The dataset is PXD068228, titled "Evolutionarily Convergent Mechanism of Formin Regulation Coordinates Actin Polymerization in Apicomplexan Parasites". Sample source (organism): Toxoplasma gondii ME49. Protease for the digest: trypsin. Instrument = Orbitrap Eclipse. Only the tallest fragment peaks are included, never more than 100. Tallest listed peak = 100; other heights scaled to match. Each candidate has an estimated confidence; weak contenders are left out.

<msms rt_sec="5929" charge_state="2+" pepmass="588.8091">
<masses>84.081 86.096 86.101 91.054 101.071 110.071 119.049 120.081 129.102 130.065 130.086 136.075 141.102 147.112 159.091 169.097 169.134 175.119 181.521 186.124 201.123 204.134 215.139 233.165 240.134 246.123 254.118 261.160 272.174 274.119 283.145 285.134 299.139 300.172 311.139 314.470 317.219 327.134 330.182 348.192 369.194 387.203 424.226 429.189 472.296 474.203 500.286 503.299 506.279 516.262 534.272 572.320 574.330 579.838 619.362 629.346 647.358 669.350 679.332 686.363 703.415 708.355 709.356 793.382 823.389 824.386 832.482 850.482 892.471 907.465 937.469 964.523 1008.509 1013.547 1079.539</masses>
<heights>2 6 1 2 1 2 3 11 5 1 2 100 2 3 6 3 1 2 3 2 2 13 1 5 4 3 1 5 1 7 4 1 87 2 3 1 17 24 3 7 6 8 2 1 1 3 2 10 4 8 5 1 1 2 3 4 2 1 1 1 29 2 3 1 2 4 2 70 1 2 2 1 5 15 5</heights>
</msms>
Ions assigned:
y1 +K: 147.112
y2 +G: 204.134
y3 +L: 317.219
y4 +W: 503.299
y6 +LS: 703.415
y7 +F: 850.482
y8 +Y: 1013.547
b2 +YY: 327.134
b3 +F: 474.203
y1-H2O: 129.102
y1-NH3: 130.086
y2-H2O: 186.124
y5-H2O: 572.320
a2: 299.139
int(LS): 201.123
int(FL-CO): 233.165
int(SW-CO): 246.123
int(FL): 261.160
int(WL-CO): 272.174
int(SW): 274.119
int(YF-CO): 283.145
int(WL): 300.172
int(YF): 311.139
int(FLS-H2O): 330.182
int(FLS): 348.192
int(LSW-H2O): 369.194
int(LSW): 387.203
int(YFL): 424.226
int(LSWL): 500.286
int(FLSW): 534.272
immonium K-NH3: 84.081
immonium L/I: 86.096
immonium F: 120.081
immonium Y: 136.075
immonium W: 159.091
Top candidate: YYFLSWLGK, 99%
Formula: C61H81N11O13; Theoretical neutral mass: 1175.6015 Da; Precursor mass error: +1.8 ppm; Explained intensity: 84%; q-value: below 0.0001; Protein match: Glycerophosphodiester phosphodiesterase family protein (TGME49_256090, S8F6R9); Protein positions: 259-267; Order not shown by the fragments: L4-S5